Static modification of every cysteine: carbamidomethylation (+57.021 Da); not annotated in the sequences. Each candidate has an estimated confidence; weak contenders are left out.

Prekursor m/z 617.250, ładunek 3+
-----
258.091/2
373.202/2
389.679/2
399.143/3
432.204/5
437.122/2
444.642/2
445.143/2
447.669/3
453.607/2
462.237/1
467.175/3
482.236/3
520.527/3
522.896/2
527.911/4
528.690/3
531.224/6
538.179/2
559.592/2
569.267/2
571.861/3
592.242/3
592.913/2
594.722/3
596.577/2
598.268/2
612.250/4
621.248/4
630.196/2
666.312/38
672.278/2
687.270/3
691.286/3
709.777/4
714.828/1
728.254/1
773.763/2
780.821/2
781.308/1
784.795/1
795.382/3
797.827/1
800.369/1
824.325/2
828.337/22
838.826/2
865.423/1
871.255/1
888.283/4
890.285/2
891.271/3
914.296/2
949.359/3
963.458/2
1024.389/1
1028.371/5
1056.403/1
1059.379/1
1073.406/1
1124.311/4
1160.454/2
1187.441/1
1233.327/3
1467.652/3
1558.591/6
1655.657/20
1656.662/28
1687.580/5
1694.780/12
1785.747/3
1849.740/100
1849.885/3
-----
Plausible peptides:
- GHPCEM(+15.99)CPAQPHPCR [0.95]
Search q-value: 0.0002; From protein: Fibrillin-1 (FBN1, P35555); Position in protein: 218-232; Organism: Homo sapiens; Precursor neutral mass: 1848.728 Da; Peptide ends: one end was not made by the enzyme; Residues whose order the peaks leave open: G1-H2, C4-M6, P13-R15
Interpreted peaks: prec (1849.740) | y5 (666.312) | y13 iso1 (1656.662) | y13++ (828.337) | y13 (1655.657) | y12 (1558.591) | y3 (432.204) | b7 (888.283) | b12++ (709.777) | y11-NH3++ (691.286) | b9++ (528.690) | y4 (569.267) | b7++ iso1 (445.143) | b7++ (444.642) | b6 (728.254) | y7 (865.423)

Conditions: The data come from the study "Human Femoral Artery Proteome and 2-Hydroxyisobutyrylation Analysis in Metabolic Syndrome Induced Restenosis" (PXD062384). The sample analysed here came from Homo sapiens. Cleaved with trypsin. MS/MS acquired on timsTOF Pro. Multiply charged fragments may be listed at their singly charged m/z, since the data were charge-deconvoluted.